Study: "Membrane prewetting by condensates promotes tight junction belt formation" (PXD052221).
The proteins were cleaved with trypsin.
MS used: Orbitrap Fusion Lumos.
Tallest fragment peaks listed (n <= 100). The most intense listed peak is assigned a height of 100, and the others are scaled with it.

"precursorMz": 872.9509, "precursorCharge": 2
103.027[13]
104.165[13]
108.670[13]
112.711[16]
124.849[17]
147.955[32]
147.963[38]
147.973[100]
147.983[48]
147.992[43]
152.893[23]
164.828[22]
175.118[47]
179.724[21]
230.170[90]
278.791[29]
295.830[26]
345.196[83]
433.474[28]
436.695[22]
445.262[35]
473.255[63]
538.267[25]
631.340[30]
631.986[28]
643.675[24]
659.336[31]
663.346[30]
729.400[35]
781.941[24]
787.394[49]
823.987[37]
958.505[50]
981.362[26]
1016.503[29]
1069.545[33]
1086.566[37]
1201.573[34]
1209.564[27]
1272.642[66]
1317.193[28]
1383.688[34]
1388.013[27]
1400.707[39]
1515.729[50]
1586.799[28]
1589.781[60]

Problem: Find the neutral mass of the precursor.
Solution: 1743.887 Da, calculated as (m/z − 1.00728) × 2.

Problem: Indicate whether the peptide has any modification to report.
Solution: Yes. The peptide carries the following: a TMT 6/10/11-plex tag on the N-terminus.

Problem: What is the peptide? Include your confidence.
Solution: {"[TMT6plex]-DQWQSAAQGIQQR": "99%"}

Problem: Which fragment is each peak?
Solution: 175.118 (y1); 230.170 (intact tag); 345.196 (b1); 445.262 (a2); 473.255 (b2); 631.340 (a3); 659.336 (b3); 729.400 (y6); 787.394 (b4); 958.505 (y9); 1016.503 (b7); 1069.545 (y10-NH3); 1086.566 (y10); 1201.573 (b9); 1272.642 (y11); 1383.688 (y12-NH3); 1400.707 (y12)

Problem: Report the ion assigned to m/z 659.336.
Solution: The ion b3 accounts for m/z 659.336: the first 3 residues (DQW), charge 1+.

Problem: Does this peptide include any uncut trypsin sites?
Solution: It has none.